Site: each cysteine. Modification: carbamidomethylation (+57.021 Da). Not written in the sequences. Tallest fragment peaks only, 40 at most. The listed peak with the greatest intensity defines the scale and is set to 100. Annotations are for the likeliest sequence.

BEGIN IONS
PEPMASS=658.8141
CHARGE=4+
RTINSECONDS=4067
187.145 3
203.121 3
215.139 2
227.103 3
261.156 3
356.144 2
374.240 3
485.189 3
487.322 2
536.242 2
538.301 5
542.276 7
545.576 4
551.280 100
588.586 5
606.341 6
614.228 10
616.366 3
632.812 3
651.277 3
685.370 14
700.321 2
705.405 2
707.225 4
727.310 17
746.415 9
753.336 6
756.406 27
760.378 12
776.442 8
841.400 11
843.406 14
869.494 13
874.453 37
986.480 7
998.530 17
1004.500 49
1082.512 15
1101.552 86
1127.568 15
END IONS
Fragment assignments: 538.301 -> y4+, 685.370 -> y5+ +F, 756.406 -> y6+ +A, 869.494 -> y7+ +I, 998.530 -> y8+ +E, 1127.568 -> y9+ +E, 632.812 -> y10++ +H, 760.378 -> y13++ +PAS, 1082.512 -> y19++, 753.336 -> b14++, 545.576 -> b15+++ +E, 588.586 -> b16+++ +E, 203.121 -> a2+, 651.277 -> int PASHEE
Interpretation: MVTHGSDCPKPASHEEIAFYTVR
Probability correct: 90%
Runners-up: n/a
Calculated mass: 2631.2210 Da; Precursor mass error: +2.4 ppm; Share of listed intensity explained: 26%; Backbone bonds with an ion: 9 of 22; Source protein: Fructose-bisphosphate aldolase 1 (ald-1, Q8I8I2); Position in protein: 234-256

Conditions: Species listed for the study: Homo sapiens and Toxoplasma gondii RH. Recorded for this sample: strain: RH AP2XII-1 mAID / AP2XI-2 mAID; material: infected human foreskin fibroblast cells; genotype: AP2XII-1 and AP2XI-2 conditional double knockdown (auxin-inducible degron); treatment: indole-3-acetic acid (AP2 depletion); time: 48 h; medium: DMEM with 10% fetal bovine serum. Digestion protease: trypsin. Analysis was carried out on Q Exactive HF.